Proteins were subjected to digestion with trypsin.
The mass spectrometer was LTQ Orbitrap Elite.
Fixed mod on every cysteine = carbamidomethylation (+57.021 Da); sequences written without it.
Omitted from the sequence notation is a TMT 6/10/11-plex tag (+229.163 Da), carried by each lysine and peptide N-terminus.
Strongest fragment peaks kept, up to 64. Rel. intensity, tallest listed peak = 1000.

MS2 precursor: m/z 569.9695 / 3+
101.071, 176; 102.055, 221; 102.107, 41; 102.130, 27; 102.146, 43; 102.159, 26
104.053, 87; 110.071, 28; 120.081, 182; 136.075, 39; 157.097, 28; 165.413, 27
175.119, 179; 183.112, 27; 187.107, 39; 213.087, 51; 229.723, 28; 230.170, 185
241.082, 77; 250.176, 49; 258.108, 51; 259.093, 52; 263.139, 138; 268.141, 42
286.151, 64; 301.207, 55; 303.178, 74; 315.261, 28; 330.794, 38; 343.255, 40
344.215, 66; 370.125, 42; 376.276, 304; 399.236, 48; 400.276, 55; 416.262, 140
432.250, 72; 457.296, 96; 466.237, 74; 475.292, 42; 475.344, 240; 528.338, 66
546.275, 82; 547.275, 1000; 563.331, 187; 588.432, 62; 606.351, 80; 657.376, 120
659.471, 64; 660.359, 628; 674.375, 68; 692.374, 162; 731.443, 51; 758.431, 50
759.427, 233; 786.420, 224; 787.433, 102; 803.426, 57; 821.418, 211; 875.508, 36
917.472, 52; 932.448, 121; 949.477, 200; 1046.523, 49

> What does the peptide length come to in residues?
Length: 12 residues.

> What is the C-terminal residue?
The residue is arginine (R).

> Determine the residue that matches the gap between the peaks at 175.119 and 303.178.
A residue mass of 128.059, that of glutamine (Q), matches the observed gap of 128.059.

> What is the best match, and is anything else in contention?
- AMDLVQEEFLQR (confidence 99%)

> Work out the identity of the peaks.
101.071 = imm(Q); 102.055 = imm(E); 104.053 = imm(M); 120.081 = imm(F); 175.119 = y1; 230.170 = whole tag; 241.082 = EE-H2O internal; 258.108 = QE internal; 259.093 = EE internal; 286.151 = y2-NH3; 301.207 = b1; 303.178 = y2; 399.236 = y3-NH3; 416.262 = y3; 432.250 = b2; 466.237 = y7-H2O++; 547.275 = b3; 563.331 = y4; 660.359 = b4; 692.374 = y5; 759.427 = b5; 821.418 = y6; 932.448 = y7-NH3; 949.477 = y7

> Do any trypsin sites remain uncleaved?
No, none.

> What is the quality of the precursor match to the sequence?
m/z calculated: 569.9694. Resulting error: +0.1 ppm.